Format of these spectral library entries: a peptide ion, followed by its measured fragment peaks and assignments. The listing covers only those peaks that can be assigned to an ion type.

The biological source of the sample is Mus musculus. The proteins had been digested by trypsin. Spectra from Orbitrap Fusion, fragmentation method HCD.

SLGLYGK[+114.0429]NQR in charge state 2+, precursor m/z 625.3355
(136.076,0.13) immonium Y
(143.118,0.08) internal LG-CO
(171.113,0.03) internal LG
(173.128,0.47) a2
(175.119,0.06) y1
(183.113,0.02) b2-H2O
(201.123,0.22) b2
(240.135,0.01) b3-H2O
(258.144,0.43) b3
(303.178,0.03) y2
(343.233,0.10) a4
(353.217,0.01) b4-H2O
(358.693,0.01) y5(2+)
(371.229,0.05) b4
(400.193,0.02) y3-NH3
(417.220,0.08) y3
(431.712,0.02) y6-NH3(2+)
(440.224,0.14) y6(2+)
(463.231,0.02) internal YGK[+114.0429]
(496.768,0.03) y7(2+)
(525.281,0.03) y8(2+)
(616.329,0.02) p-H2O(2+)
(659.357,0.09) y4
(699.355,0.06) y5-NH3
(716.380,0.74) y5
(862.416,0.05) y6-NH3
(879.443,1.00) y6
(992.526,0.11) y7
(1032.527,0.05) y8-NH3
(1049.549,0.65) y8
Chance of being right: 99%

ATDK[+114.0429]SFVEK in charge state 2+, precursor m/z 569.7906
(129.102,0.85) y1-H2O
(130.086,0.27) y1-NH3
(145.097,0.50) a2
(147.113,0.59) y1
(155.081,0.16) b2-H2O
(173.092,0.27) b2
(235.108,0.09) internal SF
(258.144,0.50) y2-H2O
(270.109,0.13) b3-H2O
(276.155,0.53) y2
(375.222,0.27) y3
(483.748,0.09) y7(2+)
(522.290,0.33) y4
(525.265,0.11) y8-H2O(2+)
(530.259,0.12) b4
(534.270,0.20) y8(2+)
(560.794,0.22) p-H2O(2+)
(609.324,0.94) y5
(764.354,0.09) b6
(851.464,0.47) y6
(863.431,0.09) b7
(948.480,0.10) y7-H2O
(966.489,1.00) y7
(1067.532,0.08) y8
Chance of being right: 99%

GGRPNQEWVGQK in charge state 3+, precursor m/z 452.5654
(102.055,0.12) immonium E
(115.050,0.08) b2
(129.102,0.59) y1-H2O
(130.086,0.23) y1-NH3
(147.113,0.41) y1
(159.091,0.71) immonium W
(186.087,0.14) internal GQ
(212.103,0.11) internal PN
(241.627,0.22) b5(2+)
(257.161,0.12) y2-H2O
(258.145,0.21) y2-NH3
(271.152,0.45) b3
(275.172,0.13) y2
(285.158,0.11) internal VGQ
(286.155,0.12) internal WV
(305.656,0.11) b6(2+)
(315.166,0.19) y3-NH3
(332.193,1.00) y3
(431.262,0.73) y4
(465.216,0.10) b5-NH3
(482.247,0.57) b5
(582.311,0.26) a6
(593.281,0.13) b6-NH3
(610.306,0.45) b6
(617.341,0.62) y5
(711.352,0.35) a7
(722.322,0.22) b7-NH3
(739.349,0.54) b7
(746.385,0.21) y6
Chance of being right: 99%